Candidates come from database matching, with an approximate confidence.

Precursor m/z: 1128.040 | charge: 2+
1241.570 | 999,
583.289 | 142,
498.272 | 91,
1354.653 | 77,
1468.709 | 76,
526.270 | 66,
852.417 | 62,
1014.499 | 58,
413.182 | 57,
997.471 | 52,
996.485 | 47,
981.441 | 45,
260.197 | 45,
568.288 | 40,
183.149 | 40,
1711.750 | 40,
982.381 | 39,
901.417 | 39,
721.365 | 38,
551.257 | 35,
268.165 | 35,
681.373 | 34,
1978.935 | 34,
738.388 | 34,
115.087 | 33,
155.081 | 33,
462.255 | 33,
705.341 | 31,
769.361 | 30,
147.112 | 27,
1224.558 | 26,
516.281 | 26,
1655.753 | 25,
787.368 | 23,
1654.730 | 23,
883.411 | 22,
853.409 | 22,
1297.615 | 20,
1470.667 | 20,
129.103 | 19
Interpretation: EFGPLGWNIPYEFNESDLK - 99%
Modifications: none; Molecular formula: C106H147N23O32; Calculated mass: 2254.0582 Da; Explained intensity: 82%; Cleavages seen: 10 of 18; Protein match: Dynein, axonemal, heavy chain 3, isoform D (Dnah3, Q9VZ77); Position in protein: 3940-3958; Neutral mass: 2254.065 Da; Residues the ladder does not order: E1-F2, G3-W7, P10-Y11, N14-E15, S16-D17
Assignments: 129.10 -> y1-H2O; 147.11 -> y1; 155.08 -> int(GP); 260.20 -> y2; 268.17 -> int(GPL); 413.18 -> b4-H2O; 462.26 -> y4; 526.27 -> b5-H2O; 568.29 -> int(PLGWN); 583.29 -> b6-H2O; 681.37 -> int(PLGWNI); 705.34 -> y6; 769.36 -> b7-H2O; 787.37 -> b7; 852.42 -> y7; 883.41 -> b8-H2O; 901.42 -> b8; 981.44 -> y8; 996.49 -> b9-H2O; 997.47 -> b9-NH3; 1014.50 -> b9; 1224.56 -> y10-NH3; 1241.57 -> y10; 1354.65 -> y11; 1468.71 -> y12; 1978.94 -> y17

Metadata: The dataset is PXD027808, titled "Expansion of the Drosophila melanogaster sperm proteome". The sample under study is from Drosophila melanogaster. Sperm in LDS buffer with reducing agent, 1D SDS-PAGE, in-gel trypsin digestion; nano C18 EASY-spray column, 120 min acetonitrile gradient; Q Exactive, data-dependent Top 20 MS/MS. Recorded for this sample: strain: w1118; material: sperm from seminal vesicles; time: 7 days old; medium: cornmeal medium. The peptides result from digestion with trypsin. Source instrument: Q Exactive.